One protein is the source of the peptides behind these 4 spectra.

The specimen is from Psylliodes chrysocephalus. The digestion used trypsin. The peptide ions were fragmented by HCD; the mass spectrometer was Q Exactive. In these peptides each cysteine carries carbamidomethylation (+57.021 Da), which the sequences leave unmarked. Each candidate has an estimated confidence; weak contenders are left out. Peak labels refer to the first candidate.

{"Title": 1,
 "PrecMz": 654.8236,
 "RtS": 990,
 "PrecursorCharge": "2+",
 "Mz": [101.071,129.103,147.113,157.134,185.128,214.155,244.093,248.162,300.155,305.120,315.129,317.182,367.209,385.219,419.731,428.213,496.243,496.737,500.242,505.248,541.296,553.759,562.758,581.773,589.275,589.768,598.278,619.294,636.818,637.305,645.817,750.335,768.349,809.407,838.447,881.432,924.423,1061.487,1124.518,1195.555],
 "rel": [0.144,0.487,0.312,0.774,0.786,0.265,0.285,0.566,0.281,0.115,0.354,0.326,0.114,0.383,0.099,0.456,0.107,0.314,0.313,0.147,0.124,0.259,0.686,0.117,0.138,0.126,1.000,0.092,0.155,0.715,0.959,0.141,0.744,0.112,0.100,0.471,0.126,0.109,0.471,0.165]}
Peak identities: 147.113 y1+ +K | 248.162 y2+ +T | 385.219 y3+ +H | 500.242 y4+ +D | 637.305 y5+ +H | 768.349 y6+ +M | 881.432 y7+ +L | 505.248 y8++ +Q | 1124.518 y9+ +D | 562.758 y9++ | 1195.555 y10+ +A | 598.278 y10++ | 185.128 b2+ +IA | 300.155 b3+ +D | 428.213 b4+ +Q | 541.296 b5+ +L | 809.407 b7+ +MH | 924.423 b8+ +D | 1061.487 b9+ +H | 581.773 b10++ +T | 129.103 y1-H2O+ | 367.209 y3-H2O+ | 619.294 y5-H2O+ | 750.335 y6-H2O+ | 496.243 y8-H2O++ | 496.737 y8-NH3++ | 553.759 y9-H2O++ | 589.275 y10-H2O++ | 589.768 y10-NH3++ | 157.134 a2+ | 645.817 precursor-H2O++ | 244.093 internal DQ | 315.129 internal ADQ | 101.071 Imm-Q
Hits:
1) IADQLMHDHTK 0.99

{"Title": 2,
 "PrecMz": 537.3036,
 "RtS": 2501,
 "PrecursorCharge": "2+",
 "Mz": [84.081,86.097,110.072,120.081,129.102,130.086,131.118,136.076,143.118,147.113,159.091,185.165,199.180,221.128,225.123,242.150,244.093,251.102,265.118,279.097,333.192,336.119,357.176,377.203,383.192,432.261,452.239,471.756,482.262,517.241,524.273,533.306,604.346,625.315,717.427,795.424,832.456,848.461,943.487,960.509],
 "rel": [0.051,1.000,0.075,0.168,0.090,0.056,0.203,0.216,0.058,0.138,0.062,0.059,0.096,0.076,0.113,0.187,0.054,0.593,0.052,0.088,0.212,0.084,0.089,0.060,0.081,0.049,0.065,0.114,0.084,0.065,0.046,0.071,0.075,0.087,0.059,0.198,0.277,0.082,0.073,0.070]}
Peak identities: 147.113 y1+ +K | 333.192 y2+ +W | 432.261 y3+ +V | 533.306 y4+ +T | 604.346 y5+ +A | 717.427 y6+ +L | 832.456 y7+ +D | 960.509 y8+ +Q | 242.150 b2+ +IQ | 357.176 b3+ +D | 129.102 y1-H2O+ | 130.086 y1-NH3+ | 943.487 y8-NH3+ | 471.756 y8-H2O++ | 225.123 b2-NH3+ | 524.273 b5-NH3+ | 625.315 b6-NH3+ | 244.093 internal QD | 84.081 Imm-K-NH3 | 86.097 Imm-L/I | 159.091 Imm-W
Hits:
1) IQDLATVWK 0.99

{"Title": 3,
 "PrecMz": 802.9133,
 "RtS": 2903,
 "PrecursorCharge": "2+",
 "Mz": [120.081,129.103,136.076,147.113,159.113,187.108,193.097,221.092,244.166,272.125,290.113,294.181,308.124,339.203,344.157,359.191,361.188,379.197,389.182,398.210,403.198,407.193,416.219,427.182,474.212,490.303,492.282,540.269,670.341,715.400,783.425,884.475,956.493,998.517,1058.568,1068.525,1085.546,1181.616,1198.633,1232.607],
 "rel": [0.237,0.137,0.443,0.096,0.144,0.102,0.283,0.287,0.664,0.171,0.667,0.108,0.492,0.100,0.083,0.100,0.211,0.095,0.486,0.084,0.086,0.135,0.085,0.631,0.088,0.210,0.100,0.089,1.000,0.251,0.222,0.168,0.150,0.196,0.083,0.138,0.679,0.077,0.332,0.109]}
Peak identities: 147.113 y1+ +K | 244.166 y2+ +P | 359.191 y3+ +D | 670.341 y6+ +PVD | 783.425 y7+ +L | 884.475 y8+ +T | 998.517 y9+ +N | 1085.546 y10+ +S | 1198.633 y11+ +L | 221.092 b2+ +GY | 308.124 b3+ +S | 407.193 b4+ +V | 129.103 y1-H2O+ | 1068.525 y10-NH3+ | 1181.616 y11-NH3+ | 290.113 b3-H2O+ | 389.182 b4-H2O+ | 193.097 a2+ | 379.197 a4+ | 159.113 internal SV-CO | 187.108 internal SV | 427.182 internal PVDD | 136.076 Imm-Y
Hits:
1) GYSVLSNTLPVDDPK 0.99
Apparently also in the isolation window: VGDFNESTYYFEGNTGHPVFK/3 at m/z 803.37, with 272.125 b3+ | 294.181 y2+ | 490.303 y4+ | 956.493 y9+ | 1232.607 y11+

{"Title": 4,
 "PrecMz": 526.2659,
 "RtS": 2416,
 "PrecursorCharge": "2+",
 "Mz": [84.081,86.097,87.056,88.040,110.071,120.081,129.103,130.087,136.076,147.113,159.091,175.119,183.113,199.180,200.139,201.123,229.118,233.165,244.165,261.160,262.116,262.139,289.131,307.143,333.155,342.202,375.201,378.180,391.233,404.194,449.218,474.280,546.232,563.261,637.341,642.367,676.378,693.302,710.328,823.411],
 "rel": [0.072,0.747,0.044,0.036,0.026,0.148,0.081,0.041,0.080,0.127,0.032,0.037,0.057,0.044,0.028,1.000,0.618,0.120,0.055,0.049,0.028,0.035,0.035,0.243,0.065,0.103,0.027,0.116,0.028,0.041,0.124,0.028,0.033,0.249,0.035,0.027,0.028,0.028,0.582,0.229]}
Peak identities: 147.113 y1+ +K | 307.143 y2+ +C | 378.180 y3+ +A | 449.218 y4+ +A | 563.261 y5+ +N | 710.328 y6+ +F | 823.411 y7+ +I | 229.118 b2+ +DL | 342.202 b3+ +I | 129.103 y1-H2O+ | 130.087 y1-NH3+ | 289.131 y2-H2O+ | 546.232 y5-NH3+ | 693.302 y6-NH3+ | 88.040 a1+ | 201.123 a2+ | 233.165 internal IF-CO | 261.160 internal IF | 333.155 internal FNA | 375.201 internal IFN | 404.194 internal FNAA | 84.081 Imm-K-NH3 | 86.097 Imm-L/I | 87.056 Imm-N | 120.081 Imm-F
Hits:
1) DLIFNAACK 0.99

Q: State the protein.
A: Aminopeptidase (PSYICH_LOCUS12118, A0A9P0D8E9).

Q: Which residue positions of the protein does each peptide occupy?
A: GYSVLSNTLPVDDPK (202-216), IADQLMHDHTK (603-613), DLIFNAACK (710-718), IQDLATVWK (812-820).

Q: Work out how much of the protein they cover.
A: Residues covered: 44; residues in the protein: 952; coverage: 5%.